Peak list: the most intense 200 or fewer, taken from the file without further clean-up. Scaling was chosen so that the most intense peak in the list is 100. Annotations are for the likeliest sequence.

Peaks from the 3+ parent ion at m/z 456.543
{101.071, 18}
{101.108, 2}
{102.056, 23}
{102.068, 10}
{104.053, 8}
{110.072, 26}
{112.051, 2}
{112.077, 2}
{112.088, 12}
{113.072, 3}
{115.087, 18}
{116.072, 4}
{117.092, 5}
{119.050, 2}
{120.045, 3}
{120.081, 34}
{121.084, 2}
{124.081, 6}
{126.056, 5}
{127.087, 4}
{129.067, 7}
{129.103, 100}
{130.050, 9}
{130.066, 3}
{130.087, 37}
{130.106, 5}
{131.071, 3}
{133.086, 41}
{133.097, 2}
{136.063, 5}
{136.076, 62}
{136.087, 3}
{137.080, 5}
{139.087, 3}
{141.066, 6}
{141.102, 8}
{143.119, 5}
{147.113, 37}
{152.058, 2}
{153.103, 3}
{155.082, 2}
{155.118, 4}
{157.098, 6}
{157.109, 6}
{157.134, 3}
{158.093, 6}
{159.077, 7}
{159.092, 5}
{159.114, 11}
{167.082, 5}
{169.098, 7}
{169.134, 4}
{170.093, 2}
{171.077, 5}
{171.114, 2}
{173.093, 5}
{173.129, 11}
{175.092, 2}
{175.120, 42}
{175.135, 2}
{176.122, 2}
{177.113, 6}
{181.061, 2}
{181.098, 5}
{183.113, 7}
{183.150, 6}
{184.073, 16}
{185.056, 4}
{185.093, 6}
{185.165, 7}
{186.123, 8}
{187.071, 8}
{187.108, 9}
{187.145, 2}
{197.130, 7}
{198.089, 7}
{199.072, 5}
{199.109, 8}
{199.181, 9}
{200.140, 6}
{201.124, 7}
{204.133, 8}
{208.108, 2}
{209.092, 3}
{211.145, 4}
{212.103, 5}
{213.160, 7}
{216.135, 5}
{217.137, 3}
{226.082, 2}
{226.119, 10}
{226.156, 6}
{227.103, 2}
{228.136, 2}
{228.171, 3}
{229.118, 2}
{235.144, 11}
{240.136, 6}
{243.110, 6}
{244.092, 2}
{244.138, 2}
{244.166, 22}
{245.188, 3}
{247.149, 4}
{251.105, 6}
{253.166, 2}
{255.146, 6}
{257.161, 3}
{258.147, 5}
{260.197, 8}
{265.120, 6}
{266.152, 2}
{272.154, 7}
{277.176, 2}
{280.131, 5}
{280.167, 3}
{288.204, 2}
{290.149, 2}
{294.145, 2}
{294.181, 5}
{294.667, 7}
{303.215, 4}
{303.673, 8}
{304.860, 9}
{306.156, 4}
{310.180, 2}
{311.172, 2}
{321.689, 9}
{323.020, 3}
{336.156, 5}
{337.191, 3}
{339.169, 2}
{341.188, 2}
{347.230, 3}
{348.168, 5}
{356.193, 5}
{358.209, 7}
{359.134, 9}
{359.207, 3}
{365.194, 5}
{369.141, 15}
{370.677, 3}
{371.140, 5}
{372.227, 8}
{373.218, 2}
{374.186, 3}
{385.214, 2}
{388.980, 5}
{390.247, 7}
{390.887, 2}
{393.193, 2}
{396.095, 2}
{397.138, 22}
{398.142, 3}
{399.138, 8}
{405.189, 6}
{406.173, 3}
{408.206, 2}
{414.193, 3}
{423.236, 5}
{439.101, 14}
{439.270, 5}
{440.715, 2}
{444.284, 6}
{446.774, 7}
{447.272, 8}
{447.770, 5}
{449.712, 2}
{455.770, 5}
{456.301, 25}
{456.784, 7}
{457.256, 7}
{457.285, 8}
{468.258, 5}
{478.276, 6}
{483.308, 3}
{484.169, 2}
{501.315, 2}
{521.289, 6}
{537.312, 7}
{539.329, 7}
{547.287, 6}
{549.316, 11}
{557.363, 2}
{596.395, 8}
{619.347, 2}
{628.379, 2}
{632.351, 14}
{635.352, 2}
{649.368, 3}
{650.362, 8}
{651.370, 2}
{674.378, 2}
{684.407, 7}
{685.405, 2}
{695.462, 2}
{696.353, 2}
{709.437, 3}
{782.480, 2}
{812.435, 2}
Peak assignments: no assignments
Hits: not identified

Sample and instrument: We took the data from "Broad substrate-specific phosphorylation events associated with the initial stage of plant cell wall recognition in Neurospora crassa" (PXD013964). Biological source: Neurospora crassa. Sample conditions: strain: FGSC 2489; genotype: wild type; medium: Vogel's salts, pre-grown on 2% sucrose; treatment: no carbon; time: 1 hour; extract: IMAC phosphopeptide enrichment. Source instrument: Q Exactive.